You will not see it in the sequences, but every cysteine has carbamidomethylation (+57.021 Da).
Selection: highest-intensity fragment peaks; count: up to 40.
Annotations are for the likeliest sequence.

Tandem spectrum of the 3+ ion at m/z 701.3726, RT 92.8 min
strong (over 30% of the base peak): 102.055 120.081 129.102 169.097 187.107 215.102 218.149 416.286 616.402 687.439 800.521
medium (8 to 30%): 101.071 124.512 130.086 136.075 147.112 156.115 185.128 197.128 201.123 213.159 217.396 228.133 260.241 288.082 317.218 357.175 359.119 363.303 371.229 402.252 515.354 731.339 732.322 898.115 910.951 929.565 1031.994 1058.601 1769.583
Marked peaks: y1 +K = 147.11, y2 +A = 218.15, y3 +V = 317.22, y4 +V = 416.29, y5 +V = 515.35, y6 +T = 616.40, y7 +A = 687.44, y8 +I = 800.52, y9 +E = 929.57, y10 +E = 1058.60, b2 +VD = 215.10, y1-H2O = 129.10, y1-NH3 = 130.09, y2-NH3 = 201.12, a2 = 187.11, int AL = 185.13, int DGD = 288.08, int GDAL = 357.18, int DGDA = 359.12, int ATVV = 371.23, immonium E = 102.06
Top candidate: VDGDALMKDVEEIATVVVAK
Confidence: 0.99
PTMs: none
Error: -0.8 ppm
Share of listed intensity explained: 62%
Backbone bonds with an ion: 11 of 19
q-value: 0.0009
Protein match: Protein LLP homolog (Llph, Q9D945)
Residues: 35-54
Precursor neutral mass: 2101.096 Da
Stretches of unproven order: V1-D2, G3-V10

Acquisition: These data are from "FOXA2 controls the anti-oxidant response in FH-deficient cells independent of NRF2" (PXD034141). The sample originates from Mus musculus. Experimental condition: strain: Fh1-/- clone 1 cell line; material: cells; genotype: Fh1 knockout; time: 48 hours culture; extract: RIME immunoprecipitation, on-bead tryptic digest. The protease here was trypsin. Recorded with HCD fragmentation (instrument: Q Exactive HF).